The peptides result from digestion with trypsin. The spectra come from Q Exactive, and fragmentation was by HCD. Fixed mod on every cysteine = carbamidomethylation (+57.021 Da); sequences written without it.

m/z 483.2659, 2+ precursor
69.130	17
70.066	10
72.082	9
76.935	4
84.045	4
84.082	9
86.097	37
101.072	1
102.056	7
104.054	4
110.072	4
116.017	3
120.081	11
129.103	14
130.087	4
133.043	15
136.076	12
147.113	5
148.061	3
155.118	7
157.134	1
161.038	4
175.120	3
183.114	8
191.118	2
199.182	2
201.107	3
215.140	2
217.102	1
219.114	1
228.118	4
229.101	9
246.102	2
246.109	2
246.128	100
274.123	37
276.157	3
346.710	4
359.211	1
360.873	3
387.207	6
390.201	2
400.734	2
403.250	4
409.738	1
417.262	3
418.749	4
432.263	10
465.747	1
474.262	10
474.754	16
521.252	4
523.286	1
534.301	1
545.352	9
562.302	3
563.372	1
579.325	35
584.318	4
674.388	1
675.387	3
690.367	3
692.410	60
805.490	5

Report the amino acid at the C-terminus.
Glutamate (E).

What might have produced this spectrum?
CLIFRKE
Est. probability: 99%

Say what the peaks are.
y1 (148.06) | y2 (276.16) | y3 (432.26) | y4 (579.33) | y5 (692.41) | y5^2 (346.71) | y6 (805.49) | y6^2 (403.25) | b2 (274.12) | b3 (387.21) | b6^2 (409.74) | y4-NH3 (562.30) | y5-NH3 (675.39) | b6-H2O^2 (400.73) | a1 (133.04) | a2 (246.13) | a3 (359.21) | parent-H2O^2 (474.26) | parent-NH3^2 (474.75) | int. IFR (417.26) | int. IFRK (545.35) | Imm-E-H2O (84.05) | Imm-K-NH3 (84.08) | Imm-L/I (86.10) | Imm-E (102.06) | Imm-F (120.08)

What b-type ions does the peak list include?
b2, b3 and b6.

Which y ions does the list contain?
y1, y2, y3, y4, y5 and y6.

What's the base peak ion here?
For m/z 246.128, the assignment is a2: the first 2 residues (CL), charge 1+, minus CO.